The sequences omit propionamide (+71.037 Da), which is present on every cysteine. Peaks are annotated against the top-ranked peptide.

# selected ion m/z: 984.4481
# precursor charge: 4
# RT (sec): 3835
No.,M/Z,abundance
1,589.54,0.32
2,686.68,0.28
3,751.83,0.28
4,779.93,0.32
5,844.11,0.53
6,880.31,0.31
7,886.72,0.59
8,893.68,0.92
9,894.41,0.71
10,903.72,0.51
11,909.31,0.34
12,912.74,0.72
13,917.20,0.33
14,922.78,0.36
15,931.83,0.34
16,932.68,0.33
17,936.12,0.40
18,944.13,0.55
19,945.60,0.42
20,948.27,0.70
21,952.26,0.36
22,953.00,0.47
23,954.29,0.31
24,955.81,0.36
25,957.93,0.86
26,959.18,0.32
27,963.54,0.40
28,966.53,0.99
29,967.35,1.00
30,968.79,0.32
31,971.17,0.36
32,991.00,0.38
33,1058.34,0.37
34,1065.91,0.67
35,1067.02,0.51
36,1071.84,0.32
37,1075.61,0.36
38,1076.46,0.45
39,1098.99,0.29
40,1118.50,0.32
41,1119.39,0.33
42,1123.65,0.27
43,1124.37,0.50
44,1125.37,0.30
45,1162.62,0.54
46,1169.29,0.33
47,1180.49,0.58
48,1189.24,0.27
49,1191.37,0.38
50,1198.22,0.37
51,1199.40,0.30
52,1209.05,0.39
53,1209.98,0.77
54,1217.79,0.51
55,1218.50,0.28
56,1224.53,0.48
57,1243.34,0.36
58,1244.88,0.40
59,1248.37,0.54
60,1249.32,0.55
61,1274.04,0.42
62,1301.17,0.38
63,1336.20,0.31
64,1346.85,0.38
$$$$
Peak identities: 966.53 -> y10, 1075.61 -> y22++, 1189.24 -> y24++, 1217.79 -> y25++, 686.68 -> b14++, 751.83 -> b15++, 844.11 -> b17++, 893.68 -> b18++, 1123.65 -> b34+++
Peptide: KLAGDM(ox)GELALEGAEGQVEGSAPDKEAGNQPQSSDGTTSS [90%]
PTMs: oxidation on M6; Mass error: -0.6 ppm; Backbone bonds with an ion: 7 of 39; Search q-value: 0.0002; Organism: Homo sapiens; Measured neutral mass: 3933.763 Da; Order not shown by the fragments: K1-A14, E19-Q30, P31-S34, D35-S40

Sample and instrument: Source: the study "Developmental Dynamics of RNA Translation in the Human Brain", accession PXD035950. Taxon: Homo sapiens. Sample conditions: material: neurons. Proteins were subjected to digestion with trypsin. Fragmentation was carried out by CID, with LTQ Orbitrap Velos as the instrument. Expect fragment mass errors of up to 0.5 m/z.